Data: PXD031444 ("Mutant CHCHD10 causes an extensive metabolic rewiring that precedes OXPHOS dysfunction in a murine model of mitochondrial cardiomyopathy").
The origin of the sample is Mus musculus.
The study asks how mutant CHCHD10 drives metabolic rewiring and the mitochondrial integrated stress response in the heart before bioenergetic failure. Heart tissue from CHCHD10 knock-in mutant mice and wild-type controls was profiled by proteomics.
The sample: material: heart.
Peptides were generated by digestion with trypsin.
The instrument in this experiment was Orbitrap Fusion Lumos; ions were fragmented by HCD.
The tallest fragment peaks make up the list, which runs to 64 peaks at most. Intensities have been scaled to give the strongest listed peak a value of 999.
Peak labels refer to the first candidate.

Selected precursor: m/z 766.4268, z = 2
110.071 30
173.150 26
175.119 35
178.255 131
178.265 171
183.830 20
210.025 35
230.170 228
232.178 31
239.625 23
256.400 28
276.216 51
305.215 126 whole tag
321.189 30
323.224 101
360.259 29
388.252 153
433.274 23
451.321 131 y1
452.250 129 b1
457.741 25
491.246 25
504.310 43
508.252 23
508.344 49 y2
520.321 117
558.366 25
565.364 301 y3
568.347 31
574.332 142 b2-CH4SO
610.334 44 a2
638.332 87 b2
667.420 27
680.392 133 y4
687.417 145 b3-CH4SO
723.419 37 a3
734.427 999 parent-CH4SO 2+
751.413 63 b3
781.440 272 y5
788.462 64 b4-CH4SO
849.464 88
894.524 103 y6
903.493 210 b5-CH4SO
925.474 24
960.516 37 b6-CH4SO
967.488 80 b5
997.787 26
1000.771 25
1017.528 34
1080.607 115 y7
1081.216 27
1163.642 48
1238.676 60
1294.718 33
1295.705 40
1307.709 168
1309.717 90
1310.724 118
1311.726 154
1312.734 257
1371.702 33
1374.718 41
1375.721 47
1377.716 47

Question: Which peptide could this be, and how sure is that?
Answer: (tmtpro)-M(ox)WITN(deam)GGK(tmtpro) [0.99]

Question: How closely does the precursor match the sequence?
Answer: Computed m/z 766.4253, giving +1.9 ppm error.